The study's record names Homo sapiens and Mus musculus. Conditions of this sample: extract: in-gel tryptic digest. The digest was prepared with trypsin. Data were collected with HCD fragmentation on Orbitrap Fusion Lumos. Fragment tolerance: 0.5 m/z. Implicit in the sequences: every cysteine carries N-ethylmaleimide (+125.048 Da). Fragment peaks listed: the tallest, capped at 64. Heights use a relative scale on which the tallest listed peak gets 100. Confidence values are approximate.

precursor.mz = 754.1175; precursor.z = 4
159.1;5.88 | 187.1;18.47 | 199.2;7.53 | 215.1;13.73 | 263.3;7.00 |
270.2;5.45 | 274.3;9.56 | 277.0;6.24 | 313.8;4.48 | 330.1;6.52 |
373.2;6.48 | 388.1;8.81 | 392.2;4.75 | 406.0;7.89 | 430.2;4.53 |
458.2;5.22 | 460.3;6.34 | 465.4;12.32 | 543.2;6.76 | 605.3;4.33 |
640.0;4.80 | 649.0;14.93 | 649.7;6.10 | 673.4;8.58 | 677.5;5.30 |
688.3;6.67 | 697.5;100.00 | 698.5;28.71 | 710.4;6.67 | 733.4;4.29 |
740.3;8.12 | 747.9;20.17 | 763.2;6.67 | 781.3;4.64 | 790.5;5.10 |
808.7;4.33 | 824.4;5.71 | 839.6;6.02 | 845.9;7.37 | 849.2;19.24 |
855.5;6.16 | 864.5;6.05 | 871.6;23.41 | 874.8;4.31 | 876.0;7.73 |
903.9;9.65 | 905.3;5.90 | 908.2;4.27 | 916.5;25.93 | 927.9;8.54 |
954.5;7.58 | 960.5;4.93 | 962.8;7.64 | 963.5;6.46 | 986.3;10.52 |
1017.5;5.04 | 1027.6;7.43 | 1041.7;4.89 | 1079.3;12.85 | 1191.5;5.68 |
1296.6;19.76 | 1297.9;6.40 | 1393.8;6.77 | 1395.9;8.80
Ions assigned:
| m/z | ion |
|---|---|
| 274.3 | y2 |
| 373.2 | y3 |
| 460.3 | y4 |
| 710.4 | y6 |
| 839.6 | y7 |
| 954.5 | y8 |
| 1041.7 | y9 |
| 1296.6 | y12 |
| 649.0 | y12++ |
| 1393.8 | y13 |
| 697.5 | y13++ |
| 465.4 | y13+++ |
| 747.9 | y14++ |
| 215.1 | b2 |
| 330.1 | b3 |
| 916.5 | b8 |
| 908.2 | b16++ |
| 845.9 | y16-H2O++ |
| 187.1 | a2 or y3++ |
| 1079.3 | b9 or b20-H2O++ |
| 159.1 | imm. W |
Likeliest peptide: DVDWGEVDYLIVDTPPGTSDEHLSVVR (prob. 0.99)
Chemical formula: C133H201N33O47
Precursor mass error: +1.9 ppm
Share of listed intensity explained: 49%
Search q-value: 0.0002
Measured neutral mass: 3012.441 Da
Order not shown by the fragments: D1-V2, W4-D8, Y9-D13, G17-T18, H22-L23, V26-R27